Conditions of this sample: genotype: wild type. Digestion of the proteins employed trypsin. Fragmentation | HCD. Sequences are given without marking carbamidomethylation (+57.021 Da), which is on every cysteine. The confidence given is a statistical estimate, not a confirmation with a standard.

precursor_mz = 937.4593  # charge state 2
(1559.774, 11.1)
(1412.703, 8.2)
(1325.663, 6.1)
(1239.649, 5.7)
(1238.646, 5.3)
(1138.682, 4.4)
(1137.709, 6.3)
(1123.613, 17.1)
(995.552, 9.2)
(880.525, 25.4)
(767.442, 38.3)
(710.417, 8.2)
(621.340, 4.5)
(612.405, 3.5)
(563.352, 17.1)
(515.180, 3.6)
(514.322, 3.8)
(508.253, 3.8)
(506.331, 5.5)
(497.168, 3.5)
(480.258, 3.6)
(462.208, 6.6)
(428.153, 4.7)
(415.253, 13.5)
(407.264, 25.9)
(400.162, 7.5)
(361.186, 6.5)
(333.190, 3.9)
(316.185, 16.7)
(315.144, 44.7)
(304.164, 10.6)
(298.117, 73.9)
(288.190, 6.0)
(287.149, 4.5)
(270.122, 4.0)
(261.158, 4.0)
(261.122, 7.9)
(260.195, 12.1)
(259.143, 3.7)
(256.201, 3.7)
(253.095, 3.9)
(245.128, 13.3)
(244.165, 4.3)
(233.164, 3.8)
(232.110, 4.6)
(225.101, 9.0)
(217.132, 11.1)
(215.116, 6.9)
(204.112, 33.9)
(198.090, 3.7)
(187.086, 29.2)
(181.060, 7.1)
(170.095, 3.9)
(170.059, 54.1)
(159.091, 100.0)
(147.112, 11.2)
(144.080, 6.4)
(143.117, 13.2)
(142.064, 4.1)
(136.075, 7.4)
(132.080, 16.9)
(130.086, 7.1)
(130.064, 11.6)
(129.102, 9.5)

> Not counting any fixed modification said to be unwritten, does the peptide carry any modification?
No modification to report.

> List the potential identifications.
- WQFSSDGADIGFGVFLK [almost certain, 99%]

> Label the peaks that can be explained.
159.091 (immonium W), 298.117 (b2-NH3), 315.144 (b2), 767.442 (y7), 407.264 (y3), 880.525 (y8), 563.352 (y5), 1123.613 (y11), 260.195 (y2), 147.112 (y1), 1559.774 (y15), 304.164 (internal-FGV), 129.102 (y1-H2O), 995.552 (y9), 710.417 (y6), 1412.703 (y14), 130.086 (y1-NH3), 462.208 (b3), 361.186 (internal-GFGV), 1325.663 (y13), 1239.649 (y12 M+1), 506.331 (y4), 1238.646 (y12), 287.149 (a2), 261.158 (internal-FL), 233.164 (internal-FL-CO)

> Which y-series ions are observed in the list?
y1, y2, y3, y4, y5, y6, y7, y8, y9, y11, y12, y13, y14 and y15.

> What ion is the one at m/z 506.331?
The ion observed at m/z 506.331 is y4. It represents the last 4 residues (VFLK), charge 1+.